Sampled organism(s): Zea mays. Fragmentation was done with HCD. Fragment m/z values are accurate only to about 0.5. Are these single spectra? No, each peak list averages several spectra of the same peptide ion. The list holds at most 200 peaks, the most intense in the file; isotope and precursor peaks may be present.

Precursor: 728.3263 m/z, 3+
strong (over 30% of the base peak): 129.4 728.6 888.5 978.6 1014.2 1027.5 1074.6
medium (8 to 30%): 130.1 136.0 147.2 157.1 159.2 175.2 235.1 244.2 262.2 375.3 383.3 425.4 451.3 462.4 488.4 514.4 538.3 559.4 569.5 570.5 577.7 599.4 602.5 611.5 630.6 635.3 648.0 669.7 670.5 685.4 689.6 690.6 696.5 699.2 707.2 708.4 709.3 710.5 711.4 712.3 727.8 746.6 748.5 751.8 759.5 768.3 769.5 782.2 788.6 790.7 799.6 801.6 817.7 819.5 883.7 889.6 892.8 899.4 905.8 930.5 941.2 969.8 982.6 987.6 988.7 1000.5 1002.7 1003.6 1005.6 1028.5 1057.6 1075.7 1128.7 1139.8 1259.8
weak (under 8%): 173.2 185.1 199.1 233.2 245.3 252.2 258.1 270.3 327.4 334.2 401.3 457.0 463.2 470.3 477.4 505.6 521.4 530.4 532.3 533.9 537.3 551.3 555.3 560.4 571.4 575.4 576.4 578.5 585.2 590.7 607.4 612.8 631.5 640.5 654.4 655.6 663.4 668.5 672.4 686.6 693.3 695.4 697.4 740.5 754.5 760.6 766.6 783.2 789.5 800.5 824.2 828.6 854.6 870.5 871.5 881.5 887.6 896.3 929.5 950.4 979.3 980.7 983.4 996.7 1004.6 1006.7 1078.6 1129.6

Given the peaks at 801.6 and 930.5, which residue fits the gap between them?
Measured gap 128.9 versus residue mass 129.0: a match to glutamate (E).

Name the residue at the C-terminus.
Lysine, symbol K.

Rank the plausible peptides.
GVAGDWSNHMTPEMAHSLDK - 99%

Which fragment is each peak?
129.4 (a2 or y1-18); 1014.2 (y18(2+)); 978.6 (y17(2+)); 1027.5 (y9); 157.1 (b2); 630.6 (y11(2+)); 892.8 (y15(2+)); 1128.7 (y10); 262.2 (y2); 1028.5 (y9 isotope); 159.2 (imm. W); 599.4 (y5); 801.6 (y7); 462.4 (y4); 147.2 (y1); 799.6 (y14(2+)); 930.5 (y8); 670.5 (y6); 375.3 (y3); 699.2 (y12(2+)); 1129.6 (y10 isotope)

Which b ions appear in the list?
b2.

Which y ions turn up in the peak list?
y1, y2, y3, y4, y5, y6, y7, y8, y9, y10, y11, y12, y14, y15, y17 and y18.